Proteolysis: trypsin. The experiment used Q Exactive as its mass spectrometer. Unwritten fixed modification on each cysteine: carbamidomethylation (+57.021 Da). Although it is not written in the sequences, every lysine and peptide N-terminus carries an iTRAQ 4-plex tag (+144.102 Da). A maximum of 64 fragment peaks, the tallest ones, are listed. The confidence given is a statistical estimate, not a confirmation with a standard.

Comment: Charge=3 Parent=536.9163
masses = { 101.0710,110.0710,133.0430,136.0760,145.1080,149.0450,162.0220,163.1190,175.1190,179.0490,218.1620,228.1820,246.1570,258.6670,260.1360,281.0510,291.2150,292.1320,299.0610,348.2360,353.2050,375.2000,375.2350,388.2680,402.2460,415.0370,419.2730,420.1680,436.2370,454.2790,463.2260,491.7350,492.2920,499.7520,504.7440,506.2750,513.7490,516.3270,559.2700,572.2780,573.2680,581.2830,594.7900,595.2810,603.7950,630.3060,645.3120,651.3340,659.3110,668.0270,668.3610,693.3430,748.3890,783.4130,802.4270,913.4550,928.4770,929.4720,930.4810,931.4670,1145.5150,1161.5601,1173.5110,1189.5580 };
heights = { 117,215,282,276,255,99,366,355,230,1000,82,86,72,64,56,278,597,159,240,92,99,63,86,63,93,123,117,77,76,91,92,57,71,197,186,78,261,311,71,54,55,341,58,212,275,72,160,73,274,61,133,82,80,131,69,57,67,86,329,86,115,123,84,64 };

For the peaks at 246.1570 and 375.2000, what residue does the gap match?
Here the gap is 129.0430, a match for glutamate (E) with its residue mass of 129.0426.

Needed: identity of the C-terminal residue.
That is cysteine (C).

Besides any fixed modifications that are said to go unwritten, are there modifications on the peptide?
No, there is none to report.

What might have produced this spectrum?
TEHRPCTYQLC
Match probability: 99%

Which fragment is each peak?
101.0710 -> immonium Q | 110.0710 -> immonium H | 133.0430 -> immonium C(cam) | 136.0760 -> immonium Y | 145.1080 -> cleaved tag | 179.0490 -> y(1) | 218.1620 -> a(1) | 246.1570 -> b(1) | 292.1320 -> y(2) | 375.2000 -> b(2) | 463.2260 -> b(6)++ | 504.7440 -> b(7)-H2O++ | 513.7490 -> b(7)++ | 595.2810 -> b(8)++ | 651.3340 -> b(4)-NH3 | 659.3110 -> b(9)++ | 668.3610 -> b(4) | 748.3890 -> b(5)-NH3 | 1161.5601 -> a(8) | 1189.5580 -> b(8)

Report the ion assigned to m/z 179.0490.
That peak, m/z 179.0490, is y(1): the last residue (C), charge 1+.

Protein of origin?
Protein MENT (Ment, Q569E4), residues 252 to 262.

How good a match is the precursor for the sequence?
The theoretical value, m/z 536.9175, yields a relative error of -2.2 ppm.

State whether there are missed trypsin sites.
No.